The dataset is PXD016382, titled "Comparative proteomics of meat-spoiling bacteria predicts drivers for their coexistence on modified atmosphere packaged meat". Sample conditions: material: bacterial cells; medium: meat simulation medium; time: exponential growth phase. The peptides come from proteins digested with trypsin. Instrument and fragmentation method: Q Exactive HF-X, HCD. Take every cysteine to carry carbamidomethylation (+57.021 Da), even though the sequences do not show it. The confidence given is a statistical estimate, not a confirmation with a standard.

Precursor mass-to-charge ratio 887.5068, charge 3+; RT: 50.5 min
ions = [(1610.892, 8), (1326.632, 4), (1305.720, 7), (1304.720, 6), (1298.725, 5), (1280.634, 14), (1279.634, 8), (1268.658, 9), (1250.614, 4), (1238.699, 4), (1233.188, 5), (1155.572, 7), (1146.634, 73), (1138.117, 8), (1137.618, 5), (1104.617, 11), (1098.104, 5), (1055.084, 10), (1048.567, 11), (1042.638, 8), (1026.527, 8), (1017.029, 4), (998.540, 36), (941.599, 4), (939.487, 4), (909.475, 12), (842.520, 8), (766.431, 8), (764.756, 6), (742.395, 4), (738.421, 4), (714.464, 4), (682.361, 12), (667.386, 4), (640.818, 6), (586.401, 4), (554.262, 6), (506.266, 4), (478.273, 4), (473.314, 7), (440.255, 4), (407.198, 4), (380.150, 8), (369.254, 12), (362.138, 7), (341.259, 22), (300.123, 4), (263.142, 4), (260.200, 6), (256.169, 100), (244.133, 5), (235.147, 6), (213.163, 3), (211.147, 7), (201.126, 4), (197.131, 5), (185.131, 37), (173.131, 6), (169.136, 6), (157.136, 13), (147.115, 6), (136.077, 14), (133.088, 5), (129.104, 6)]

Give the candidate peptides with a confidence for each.
IAALPVGANDKPNEEVTVQQINVIK (prob. 99%)

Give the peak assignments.
147.115,y1
260.200,y2
473.314,y4
586.401,y5
714.464,y6
842.520,y7
941.599,y8
1042.638,y9
1610.892,y14
1048.567,y19++
1098.104,y20++
1146.634,y21++
1238.699,y23++
185.131,b2
256.169,b3
369.254,b4
129.104,y1-H2O
341.259,y3-H2O
1137.618,y21-H2O++
1138.117,y21-NH3++
157.136,a2
169.136,int(PV-CO)
173.131,int(VT-CO)
197.131,int(PV)
201.126,int(VT)
211.147,int(LP)
213.163,int(VI)
244.133,int(DK)
554.262,int(PVGAND)